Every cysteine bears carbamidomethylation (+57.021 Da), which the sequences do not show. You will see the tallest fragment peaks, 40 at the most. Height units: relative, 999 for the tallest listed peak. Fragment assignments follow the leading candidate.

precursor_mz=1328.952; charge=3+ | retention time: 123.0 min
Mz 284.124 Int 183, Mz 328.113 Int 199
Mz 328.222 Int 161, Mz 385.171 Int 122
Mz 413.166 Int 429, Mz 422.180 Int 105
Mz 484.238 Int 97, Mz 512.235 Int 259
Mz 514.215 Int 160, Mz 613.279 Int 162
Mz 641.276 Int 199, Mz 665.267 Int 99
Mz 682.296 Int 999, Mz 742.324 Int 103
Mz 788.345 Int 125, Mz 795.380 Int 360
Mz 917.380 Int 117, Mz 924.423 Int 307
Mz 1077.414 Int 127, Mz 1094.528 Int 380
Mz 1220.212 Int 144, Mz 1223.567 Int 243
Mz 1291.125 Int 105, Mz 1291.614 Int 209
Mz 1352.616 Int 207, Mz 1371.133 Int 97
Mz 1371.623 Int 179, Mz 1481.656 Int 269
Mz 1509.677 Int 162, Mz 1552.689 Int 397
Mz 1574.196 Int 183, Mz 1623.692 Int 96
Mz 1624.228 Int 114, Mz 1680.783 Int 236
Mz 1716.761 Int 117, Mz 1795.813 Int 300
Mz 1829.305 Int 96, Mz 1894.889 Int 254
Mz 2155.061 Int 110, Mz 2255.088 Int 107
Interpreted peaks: y4-H2O(2+) at 284.124 | internal-PDD at 328.113 | b3 at 328.222 | internal-TPEG at 385.171 | internal-PEGE at 413.166 | y3 at 422.180 | internal-PEGEV at 512.235 | internal-PEGEVE at 641.276 | y5-NH3 at 665.267 | y5 at 682.296 | y6 at 795.380 | y7 at 924.423 | y9 at 1094.528 | y10 at 1223.567 | y11 at 1352.616 | y23(2+) at 1371.133 | y23(2+) 13C at 1371.623 | y12 at 1481.656 | y13 at 1552.689 | y14 at 1680.783 | y15 at 1795.813 | y31(2+) at 1829.305 | y16 at 1894.889
Putative peptide: LITPEGEVEFECPDDVFIVDKAEEEGIELPYSCR (strong, 90%)
Chemical formula: C175H266N40O62S2 | Calculated monoisotopic mass: 3983.8333 Da | Intensity explained: 73% | Cleavages seen: 14 of 33 | Observed mass: 3983.834 Da | Stretches of unproven order: L1-T3, P4-E11, C12-I18, G26-I27, P30-Y31, S32-R34

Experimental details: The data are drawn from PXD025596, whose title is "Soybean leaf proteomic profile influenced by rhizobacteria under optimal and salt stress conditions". In terms of species, the sample is from Glycine max. Experimental condition: material: leaf; setting: growth chamber, vermiculite; time: 28 days after planting. The protease used was trypsin. Mass spectrometer used: Q Exactive HF.